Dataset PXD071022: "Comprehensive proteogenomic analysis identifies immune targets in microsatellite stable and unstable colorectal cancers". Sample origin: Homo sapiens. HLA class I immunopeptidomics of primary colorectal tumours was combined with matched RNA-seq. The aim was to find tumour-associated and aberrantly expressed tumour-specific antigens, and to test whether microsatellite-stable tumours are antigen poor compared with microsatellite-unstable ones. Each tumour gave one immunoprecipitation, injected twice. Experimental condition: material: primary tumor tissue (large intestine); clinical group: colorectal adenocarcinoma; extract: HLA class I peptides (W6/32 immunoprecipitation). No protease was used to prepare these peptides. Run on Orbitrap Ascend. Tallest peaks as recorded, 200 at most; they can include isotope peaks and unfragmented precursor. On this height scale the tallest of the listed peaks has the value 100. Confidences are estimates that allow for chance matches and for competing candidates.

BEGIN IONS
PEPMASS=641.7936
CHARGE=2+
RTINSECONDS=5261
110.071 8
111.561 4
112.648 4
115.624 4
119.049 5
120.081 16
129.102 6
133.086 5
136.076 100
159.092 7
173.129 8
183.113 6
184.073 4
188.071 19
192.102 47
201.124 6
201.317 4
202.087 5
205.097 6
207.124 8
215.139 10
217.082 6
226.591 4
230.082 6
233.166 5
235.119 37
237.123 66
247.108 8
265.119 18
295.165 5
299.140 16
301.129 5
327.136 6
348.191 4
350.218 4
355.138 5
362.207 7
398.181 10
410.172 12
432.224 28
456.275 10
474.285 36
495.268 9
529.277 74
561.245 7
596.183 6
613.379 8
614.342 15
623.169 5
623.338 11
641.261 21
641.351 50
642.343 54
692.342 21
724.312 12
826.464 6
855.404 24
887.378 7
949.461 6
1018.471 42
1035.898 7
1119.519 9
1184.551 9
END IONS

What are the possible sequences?
YTYYYPHYL
ID confidence: firm, 99%
Alternative assignments: none

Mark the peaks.
immonium Y: 136.076
y4: 529.277
a2: 237.123
y7: 1018.471
internal-PH: 235.119
y3: 432.224
y6: 855.404
y5: 692.342
b2: 265.119
internal-YY-CO: 299.140
b3-H2O: 410.172
internal-YPH: 398.181
y8: 1119.519
internal-PH-CO: 207.124
b2-H2O: 247.108
immonium H: 110.071
internal-YYPH: 561.245
internal-YY: 327.136
internal-HY: 301.129
y2: 295.165